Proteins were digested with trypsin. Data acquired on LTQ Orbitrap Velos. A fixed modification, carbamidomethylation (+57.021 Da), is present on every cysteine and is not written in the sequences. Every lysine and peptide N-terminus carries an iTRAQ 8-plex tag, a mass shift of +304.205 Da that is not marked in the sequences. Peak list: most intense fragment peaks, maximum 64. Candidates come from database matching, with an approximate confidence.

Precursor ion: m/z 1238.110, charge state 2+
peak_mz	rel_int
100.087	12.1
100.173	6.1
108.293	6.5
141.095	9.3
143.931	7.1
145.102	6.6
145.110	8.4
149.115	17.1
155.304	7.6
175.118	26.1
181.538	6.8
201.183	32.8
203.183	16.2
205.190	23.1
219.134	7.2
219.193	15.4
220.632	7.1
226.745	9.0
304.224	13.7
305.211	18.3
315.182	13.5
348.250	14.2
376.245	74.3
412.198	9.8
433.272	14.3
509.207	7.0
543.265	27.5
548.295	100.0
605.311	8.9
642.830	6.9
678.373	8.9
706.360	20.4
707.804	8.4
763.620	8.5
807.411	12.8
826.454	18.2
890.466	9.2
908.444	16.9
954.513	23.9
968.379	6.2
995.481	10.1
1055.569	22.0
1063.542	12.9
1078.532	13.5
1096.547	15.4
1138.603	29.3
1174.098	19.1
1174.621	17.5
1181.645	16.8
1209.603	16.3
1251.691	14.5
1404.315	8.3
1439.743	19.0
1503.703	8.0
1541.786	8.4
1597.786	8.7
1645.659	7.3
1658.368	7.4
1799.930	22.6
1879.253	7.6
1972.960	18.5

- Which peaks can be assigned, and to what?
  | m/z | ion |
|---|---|
| 548.295 | b3 |
| 376.245 | b1 |
| 175.118 | y1 |
| 706.360 | b5 |
| 305.211 | whole tag |
| 826.454 | y8-CH4SO |
| 908.444 | b7 |
| 1209.603 | b10 |
| 1096.547 | b9 |
| 433.272 | b2 |
| 348.250 | a1 |
| 1078.532 | b9-H2O |
| 807.411 | b6 |
| 995.481 | b8 |
| 890.466 | y8 |
| 605.311 | b4 |
| 678.373 | a5 |

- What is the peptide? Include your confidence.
  AGDGTTTSTIM[+15.9949]TQALVNNGM[+15.9949]R
Confidence in the match: 99%

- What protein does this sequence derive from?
  Uncharacterized protein (PTTT1_LOCUS29182, A0A8J9TF49), residues 108 to 128.

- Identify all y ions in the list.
  y1 and y8.